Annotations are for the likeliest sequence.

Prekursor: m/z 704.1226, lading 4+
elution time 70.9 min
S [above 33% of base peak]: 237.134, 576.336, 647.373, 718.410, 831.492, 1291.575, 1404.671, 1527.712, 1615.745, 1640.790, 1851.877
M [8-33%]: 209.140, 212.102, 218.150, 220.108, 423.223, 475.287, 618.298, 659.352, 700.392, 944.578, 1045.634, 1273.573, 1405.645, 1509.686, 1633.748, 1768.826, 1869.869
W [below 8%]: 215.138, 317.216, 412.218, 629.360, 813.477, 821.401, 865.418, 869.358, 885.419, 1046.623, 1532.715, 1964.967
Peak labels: y2 +AK at 218.15, y3 +V at 317.22, y5 +GT at 475.29, y6 +T at 576.34, y7 +A at 647.37, y8 +A at 718.41, y9 +L at 831.49, y10 +L at 944.58, y11 +T at 1045.63, b2 +VH at 237.13, b6 at 659.35, b14 at 1527.71, b15 +I at 1640.79, y7-H2O at 629.36, y8-H2O at 700.39, y9-H2O at 813.48, b14-H2O at 1509.69, b17-H2O at 1851.88, b18-H2O at 1964.97, a2 at 209.14, internal TL at 215.14, internal PPLD at 423.22
Proposed sequence: VHPPLDPSHESTTEIQTLLAATGTVAK - high, 99%
Intensity explained: 71%
Backbone bonds with an ion: 13 of 26
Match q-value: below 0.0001
Protein match: Oxysterol-binding protein (SMACR_02977, A0A8S8ZZK9)

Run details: The origin of the sample is Sordaria macrospora. Conditions of this sample: strain: R19027 (wild type); genotype: wild type; genome: PRJNA391581; material: mycelium; time: 7 days; medium: BMM liquid medium; method: trypsin digestion, pH 8. Proteolysis: trypsin.